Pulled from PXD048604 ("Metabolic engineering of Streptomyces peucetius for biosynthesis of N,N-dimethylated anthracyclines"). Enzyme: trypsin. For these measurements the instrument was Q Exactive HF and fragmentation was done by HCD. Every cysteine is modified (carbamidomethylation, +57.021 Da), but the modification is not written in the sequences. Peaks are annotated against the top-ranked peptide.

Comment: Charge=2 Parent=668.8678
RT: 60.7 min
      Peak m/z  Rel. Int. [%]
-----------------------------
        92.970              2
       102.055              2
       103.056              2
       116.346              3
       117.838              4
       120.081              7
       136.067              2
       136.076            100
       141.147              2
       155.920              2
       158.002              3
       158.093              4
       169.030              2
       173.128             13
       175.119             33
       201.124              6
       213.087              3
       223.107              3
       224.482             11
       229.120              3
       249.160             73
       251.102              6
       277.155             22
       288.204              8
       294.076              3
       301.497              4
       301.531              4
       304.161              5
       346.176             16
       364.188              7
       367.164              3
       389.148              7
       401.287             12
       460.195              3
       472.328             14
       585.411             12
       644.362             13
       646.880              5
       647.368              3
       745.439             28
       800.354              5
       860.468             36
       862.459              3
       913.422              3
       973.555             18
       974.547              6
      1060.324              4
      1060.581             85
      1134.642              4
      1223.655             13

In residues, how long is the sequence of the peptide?
Residue count: 11.

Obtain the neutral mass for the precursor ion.
Take the m/z, subtract 1.00728, multiply what remains by 2, and you get 1335.721 Da.

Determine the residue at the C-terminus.
It is arginine (R).

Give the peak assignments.
y1 +R (175.119), y2 +I (288.204), y3 +L (401.287), y4 +A (472.328), y5 +L (585.411), y6 +C (745.439), y7 +D (860.468), y8 +L (973.555), y9 +S (1060.581), y10 +Y (1223.655), b2 +IY (277.155), b3 +S (364.188), y1-NH3 (158.093), b3-H2O (346.176), a2 (249.160), int SL-CO (173.128), int SL (201.124), int YS-CO (223.107), int LD (229.120), int YS (251.102), int LDC (389.148), immonium Y (136.076)

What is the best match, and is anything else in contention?
IYSLDCLALIR
Confidence: 0.99

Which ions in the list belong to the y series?
y1, y2, y3, y4, y5, y6, y7, y8, y9 and y10.

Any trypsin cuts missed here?
None.

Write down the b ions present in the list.
b2 and b3.